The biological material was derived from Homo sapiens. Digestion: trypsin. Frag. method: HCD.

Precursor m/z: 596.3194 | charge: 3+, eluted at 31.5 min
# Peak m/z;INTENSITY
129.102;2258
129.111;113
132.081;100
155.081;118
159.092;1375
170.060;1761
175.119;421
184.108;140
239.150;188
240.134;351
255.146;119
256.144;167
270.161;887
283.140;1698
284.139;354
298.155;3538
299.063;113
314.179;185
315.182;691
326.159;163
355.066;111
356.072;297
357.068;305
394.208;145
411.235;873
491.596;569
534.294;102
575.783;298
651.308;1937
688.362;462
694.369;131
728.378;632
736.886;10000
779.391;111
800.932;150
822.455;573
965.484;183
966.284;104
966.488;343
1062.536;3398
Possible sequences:
* WKPGQKPWKPSYER (very high, 99%)
Elemental formula: C85H123N23O20
Intensity explained: 78%
Species: Homo sapiens
Measured neutral mass: 1785.936 Da
Order taken from the database: G4-K6, W8-K9, P10-E13
Fragment matches:
175.119 y1
651.308 y5
326.159 y5^2+
965.484 y7
1062.536 y8
688.362 y11^2+
736.886 y12^2+
491.596 y12^3+
800.932 y13^2+
534.294 y13^3+
315.182 b2
822.455 b7
728.378 y12-NH3^2+
298.155 b2-NH3
155.081 int. PG
256.144 int. PW-CO
283.140 int. PGQ
284.139 int. PW
411.235 int. KPGQ
694.369 int. PGQKPW
159.092 imm. W